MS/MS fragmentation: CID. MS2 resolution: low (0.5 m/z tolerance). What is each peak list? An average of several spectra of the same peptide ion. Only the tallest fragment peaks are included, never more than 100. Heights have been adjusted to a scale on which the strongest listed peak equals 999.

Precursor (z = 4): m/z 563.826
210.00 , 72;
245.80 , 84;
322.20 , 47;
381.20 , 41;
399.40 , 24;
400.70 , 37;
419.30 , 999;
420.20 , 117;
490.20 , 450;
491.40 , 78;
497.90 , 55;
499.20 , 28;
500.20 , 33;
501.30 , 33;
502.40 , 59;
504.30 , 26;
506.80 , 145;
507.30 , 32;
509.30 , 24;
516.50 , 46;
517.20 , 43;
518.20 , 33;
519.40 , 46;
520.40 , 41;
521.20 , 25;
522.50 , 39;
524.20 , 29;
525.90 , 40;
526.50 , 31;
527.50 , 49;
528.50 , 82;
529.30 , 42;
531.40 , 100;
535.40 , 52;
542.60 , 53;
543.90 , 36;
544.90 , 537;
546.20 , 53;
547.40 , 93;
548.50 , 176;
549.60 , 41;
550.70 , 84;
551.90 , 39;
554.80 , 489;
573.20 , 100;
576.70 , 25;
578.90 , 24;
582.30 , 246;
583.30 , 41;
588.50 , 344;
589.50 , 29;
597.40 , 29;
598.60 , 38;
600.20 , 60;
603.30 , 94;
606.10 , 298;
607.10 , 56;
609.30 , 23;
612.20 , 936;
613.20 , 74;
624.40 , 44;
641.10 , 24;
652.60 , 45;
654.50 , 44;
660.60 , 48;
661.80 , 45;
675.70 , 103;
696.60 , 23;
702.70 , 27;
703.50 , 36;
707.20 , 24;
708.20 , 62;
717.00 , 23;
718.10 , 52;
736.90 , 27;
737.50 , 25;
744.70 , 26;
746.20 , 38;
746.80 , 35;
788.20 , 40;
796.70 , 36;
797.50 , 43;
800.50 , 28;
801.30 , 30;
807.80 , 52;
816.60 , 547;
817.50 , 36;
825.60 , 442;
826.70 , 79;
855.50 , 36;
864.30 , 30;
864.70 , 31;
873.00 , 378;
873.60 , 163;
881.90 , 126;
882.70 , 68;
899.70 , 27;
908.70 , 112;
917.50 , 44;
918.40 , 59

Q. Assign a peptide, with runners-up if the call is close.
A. LPTSPLKPIVM[Oxidation]AGLGTGLAPFR (99%)

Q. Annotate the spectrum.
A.
245.80: y4++
322.20: y2
419.30: y3
420.20: y3 isotope
490.20: y4
491.40: y4 isotope
588.50: b11-H2O++
603.30: y5
609.30: b6
816.60: b17-H2O++ or b8-H2O
825.60: b17++
873.00: b18-H2O++
881.90: b18++
908.70: b19-H2O++